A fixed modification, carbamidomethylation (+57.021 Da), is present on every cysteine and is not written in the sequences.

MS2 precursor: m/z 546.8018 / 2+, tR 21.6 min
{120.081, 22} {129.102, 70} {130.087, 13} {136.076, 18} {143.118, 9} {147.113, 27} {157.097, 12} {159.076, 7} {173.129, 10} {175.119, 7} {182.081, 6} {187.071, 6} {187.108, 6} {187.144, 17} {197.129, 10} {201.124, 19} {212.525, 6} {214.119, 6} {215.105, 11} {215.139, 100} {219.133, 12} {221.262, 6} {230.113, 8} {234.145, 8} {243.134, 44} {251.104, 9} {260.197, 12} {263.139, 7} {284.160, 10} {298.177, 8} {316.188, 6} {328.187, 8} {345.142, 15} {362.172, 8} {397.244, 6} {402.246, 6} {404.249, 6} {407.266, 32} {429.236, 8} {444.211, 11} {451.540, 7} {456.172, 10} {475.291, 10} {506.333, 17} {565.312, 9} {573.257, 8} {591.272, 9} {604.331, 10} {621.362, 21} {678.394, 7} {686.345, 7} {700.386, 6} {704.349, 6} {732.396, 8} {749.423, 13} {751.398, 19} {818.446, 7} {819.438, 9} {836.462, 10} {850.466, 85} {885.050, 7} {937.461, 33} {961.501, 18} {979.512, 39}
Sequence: IETQDVFLK
Confidence: secure
Chemical formula: C50H81N11O16
Theoretical neutral mass: 1091.5863 Da
Backbone bonds with an ion: 8 of 8
Protein: Fatty acid synthase subunit alpha (FAS2, P19097)
Assignments:
y1: 147.113
y2: 260.197
y3: 407.266
y4: 506.333
y5: 621.362
y6: 749.423
y7: 850.466
y8: 979.512
b2: 243.134
y1-H2O: 129.102
y1-NH3: 130.087
y5-NH3: 604.331
y6-NH3: 732.396
y8-H2O: 961.501
a2: 215.139
a3: 316.188
internal-DV-CO: 187.108
internal-DV: 215.105
internal-TQ: 230.113
internal-TQD: 345.142
internal-DVF: 362.172
internal-TQDV: 444.211
imm. F: 120.081

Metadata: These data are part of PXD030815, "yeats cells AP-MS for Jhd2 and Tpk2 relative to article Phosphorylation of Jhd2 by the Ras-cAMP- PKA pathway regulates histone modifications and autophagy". The sample was sourced from Saccharomyces cerevisiae. Experimental condition: material: affinity-purified protein complexes from cell lysate; medium: YPD rich medium; time: grown to OD600 1.0; extract: anti-FLAG or IgG bead affinity purification, on-bead trypsin digest. Proteins were subjected to digestion with trypsin. Measured on Q Exactive HF (HCD).